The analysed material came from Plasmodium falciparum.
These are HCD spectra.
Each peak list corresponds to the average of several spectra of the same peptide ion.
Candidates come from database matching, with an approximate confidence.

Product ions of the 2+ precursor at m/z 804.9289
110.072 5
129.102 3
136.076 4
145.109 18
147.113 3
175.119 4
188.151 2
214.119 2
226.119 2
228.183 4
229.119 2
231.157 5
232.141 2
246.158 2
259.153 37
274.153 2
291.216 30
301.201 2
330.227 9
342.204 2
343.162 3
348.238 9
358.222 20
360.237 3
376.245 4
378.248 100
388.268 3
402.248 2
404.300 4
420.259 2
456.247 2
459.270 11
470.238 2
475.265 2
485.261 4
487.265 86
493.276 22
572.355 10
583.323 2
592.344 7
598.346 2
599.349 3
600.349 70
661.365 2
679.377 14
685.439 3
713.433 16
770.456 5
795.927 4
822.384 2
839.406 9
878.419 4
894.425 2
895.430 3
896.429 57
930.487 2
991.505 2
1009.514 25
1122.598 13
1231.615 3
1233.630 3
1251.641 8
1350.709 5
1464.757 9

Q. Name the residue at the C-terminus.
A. K, that is, lysine.

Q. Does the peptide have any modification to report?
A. Yes, it is modified: an iTRAQ 4-plex tag on the N-terminus, carbamidomethylation on C7 and an iTRAQ 4-plex tag on K12.

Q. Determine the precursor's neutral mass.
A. It is 1607.843 Da, since (m/z − 1.00728) × 2 gives that value.

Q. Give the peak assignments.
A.
mz,ion
145.11,whole tag
229.12,VE internal
231.16,a(1)
259.15,b(1)
291.22,y(1)
330.23,a(2)
342.20,VEL internal
358.22,b(2)
360.24,y(2)-H2O
378.25,y(2)
459.27,a(3)
470.24,b(3)-NH3
475.27,y(3)-H2O
487.27,b(3)
493.28,y(3)
572.36,a(4)
583.32,b(4)-NH3
592.34,y(4)
600.35,b(4)
661.37,y(5)-H2O
679.38,y(5)
685.44,a(5)
713.43,b(5)
770.46,b(6)
795.93,precursor-H2O 2+
822.38,y(6)-NH3
839.41,y(6)
878.42,y(7)-H2O
896.43,y(7)
930.49,b(7)
991.51,y(8)-H2O
1009.51,y(8)
1122.60,y(9)
1231.62,b(10)
1233.63,y(10)-H2O
1251.64,y(10)
1350.71,y(11)

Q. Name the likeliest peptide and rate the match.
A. [iTRAQ4plex]-NVELIGC[Carbamidomethyl]SVDSK[iTRAQ4plex]
Match probability: 99%

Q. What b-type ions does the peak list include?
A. b1, b2, b3, b4, b5, b6, b7 and b10.

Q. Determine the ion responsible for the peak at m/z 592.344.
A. At m/z 592.344 the ion is y(4), which denotes the last 4 residues (VDSK), charge 1+.

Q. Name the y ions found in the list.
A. y1, y2, y3, y4, y5, y6, y7, y8, y9, y10 and y11.